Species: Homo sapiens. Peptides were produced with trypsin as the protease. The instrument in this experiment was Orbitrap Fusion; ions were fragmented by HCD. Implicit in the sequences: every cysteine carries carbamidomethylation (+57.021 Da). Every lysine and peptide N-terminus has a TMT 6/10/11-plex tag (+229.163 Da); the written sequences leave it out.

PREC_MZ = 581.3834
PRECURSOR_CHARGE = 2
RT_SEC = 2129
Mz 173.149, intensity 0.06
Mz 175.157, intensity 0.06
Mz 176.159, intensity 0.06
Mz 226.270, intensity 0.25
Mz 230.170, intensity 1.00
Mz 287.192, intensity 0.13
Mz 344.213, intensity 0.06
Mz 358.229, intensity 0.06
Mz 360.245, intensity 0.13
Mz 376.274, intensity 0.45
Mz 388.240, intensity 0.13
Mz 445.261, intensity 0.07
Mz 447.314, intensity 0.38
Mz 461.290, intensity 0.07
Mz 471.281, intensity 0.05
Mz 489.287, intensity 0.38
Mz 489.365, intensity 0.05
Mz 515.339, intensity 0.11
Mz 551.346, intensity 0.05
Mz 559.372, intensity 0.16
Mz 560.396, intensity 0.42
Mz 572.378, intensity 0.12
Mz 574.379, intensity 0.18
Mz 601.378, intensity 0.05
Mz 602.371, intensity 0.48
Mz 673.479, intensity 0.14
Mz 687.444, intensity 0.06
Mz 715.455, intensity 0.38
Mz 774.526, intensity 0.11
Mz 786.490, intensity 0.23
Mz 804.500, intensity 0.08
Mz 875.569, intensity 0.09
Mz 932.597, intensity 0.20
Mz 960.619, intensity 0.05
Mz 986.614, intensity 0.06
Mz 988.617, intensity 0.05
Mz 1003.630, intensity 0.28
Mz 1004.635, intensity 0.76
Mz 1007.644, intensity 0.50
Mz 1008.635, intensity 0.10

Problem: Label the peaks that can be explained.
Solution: {"y1+ +K": 376.27, "y2+ +A": 447.31, "y3+ +L": 560.40, "y4+ +I": 673.48, "y5+ +T": 774.53, "y6+ +T": 875.57, "b1+ +G": 287.19, "b2+ +T": 388.24, "b3+ +T": 489.29, "b4+ +I": 602.37, "b5+ +L": 715.46, "b6+ +A": 786.49, "b3-H2O+": 471.28, "a2+": 360.25, "a3+": 461.29, "a4+": 574.38, "parent-H2O++": 572.38, "intact tag": 230.17}

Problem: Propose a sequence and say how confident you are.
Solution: GTTILAK
Chance of being right: 95%

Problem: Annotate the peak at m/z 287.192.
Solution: For m/z 287.192, the assignment is b1+: the first residue (G), charge 1+.

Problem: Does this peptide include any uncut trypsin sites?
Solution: No, none.

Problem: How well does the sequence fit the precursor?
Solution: The expected m/z is 581.3840, making the error -1.0 ppm.

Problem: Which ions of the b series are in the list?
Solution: b1, b2, b3, b4, b5 and b6.